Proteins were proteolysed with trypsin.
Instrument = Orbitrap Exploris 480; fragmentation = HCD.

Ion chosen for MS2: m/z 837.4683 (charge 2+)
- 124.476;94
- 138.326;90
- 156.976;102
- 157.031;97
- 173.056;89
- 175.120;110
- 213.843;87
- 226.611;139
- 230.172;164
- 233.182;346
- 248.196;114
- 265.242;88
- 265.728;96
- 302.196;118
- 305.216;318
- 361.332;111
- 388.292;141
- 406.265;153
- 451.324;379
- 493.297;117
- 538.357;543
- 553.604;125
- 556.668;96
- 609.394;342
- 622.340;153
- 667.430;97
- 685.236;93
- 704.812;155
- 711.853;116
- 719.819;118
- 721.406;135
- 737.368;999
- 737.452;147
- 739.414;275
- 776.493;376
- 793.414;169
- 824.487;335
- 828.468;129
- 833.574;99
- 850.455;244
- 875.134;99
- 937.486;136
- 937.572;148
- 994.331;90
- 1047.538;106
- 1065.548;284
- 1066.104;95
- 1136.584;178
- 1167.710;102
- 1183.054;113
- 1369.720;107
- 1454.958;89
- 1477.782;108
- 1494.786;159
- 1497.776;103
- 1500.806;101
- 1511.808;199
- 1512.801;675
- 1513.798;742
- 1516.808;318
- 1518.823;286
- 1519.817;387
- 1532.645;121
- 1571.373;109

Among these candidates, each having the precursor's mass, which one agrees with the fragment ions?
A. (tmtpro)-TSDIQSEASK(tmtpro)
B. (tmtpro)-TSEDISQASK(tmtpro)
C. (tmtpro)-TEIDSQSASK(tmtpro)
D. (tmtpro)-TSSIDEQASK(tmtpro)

(B)

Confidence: almost certain, 99%
Fragment assignments: whole tag 305.216, b(1)+ 406.265, y(1)+ 451.324, b(2)+ 493.297, y(2)+ 538.357, y(3)+ 609.394, b(3)+ 622.340, b(4)+ 737.368, y(4)+ 737.452, y(5)+ 824.487, p-H2O++ 828.468, b(5)+ 850.455, b(6)+ 937.486, y(6)+ 937.572, b(7)-H2O+ 1047.538, b(7)+ 1065.548, b(8)+ 1136.584